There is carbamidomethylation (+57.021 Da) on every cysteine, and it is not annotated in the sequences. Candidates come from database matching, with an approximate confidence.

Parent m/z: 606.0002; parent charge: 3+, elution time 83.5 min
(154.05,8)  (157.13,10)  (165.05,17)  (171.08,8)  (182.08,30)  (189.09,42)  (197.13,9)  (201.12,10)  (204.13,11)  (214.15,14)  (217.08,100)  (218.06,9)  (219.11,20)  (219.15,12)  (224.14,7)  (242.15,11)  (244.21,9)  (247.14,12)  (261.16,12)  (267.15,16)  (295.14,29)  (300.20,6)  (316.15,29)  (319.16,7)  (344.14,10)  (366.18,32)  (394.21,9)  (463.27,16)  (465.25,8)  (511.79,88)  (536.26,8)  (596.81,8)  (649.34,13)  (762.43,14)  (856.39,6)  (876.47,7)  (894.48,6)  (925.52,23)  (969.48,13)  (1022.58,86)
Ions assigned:
mz,ion
261.16,y2
925.52,y8
463.27,y8++
1022.58,y9
511.79,y9++
217.08,b2
316.15,b3
189.09,a2
219.11,internal-FA
219.15,internal-VF-CO
247.14,internal-VF
267.15,internal-FF-CO
295.14,internal-FF
366.18,internal-FFA
394.21,internal-VFF
465.25,internal-VFFA
536.26,internal-PPFGH
649.34,internal-PPFGHL
Peptide matches:
1. SEVFFAIPPFGHLINK [fairly high]
Mass error: +3.8 ppm
Matched intensity: 71%
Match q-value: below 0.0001
Residues whose order the peaks leave open: S1-E2, F4-I7, P9-I14, N15-K16

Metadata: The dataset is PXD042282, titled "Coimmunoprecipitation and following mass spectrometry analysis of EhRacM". Source organism: Entamoeba histolytica HM-1:IMSS. Sample details: strain: HM-1:IMSS; material: trophozoites; genotype: HA-EhRacM overexpression; treatment: DSP crosslinking; medium: BIS medium; extract: anti-HA co-immunoprecipitation eluate. Proteins were subjected to digestion with trypsin. The measurements were made on Orbitrap Fusion Lumos.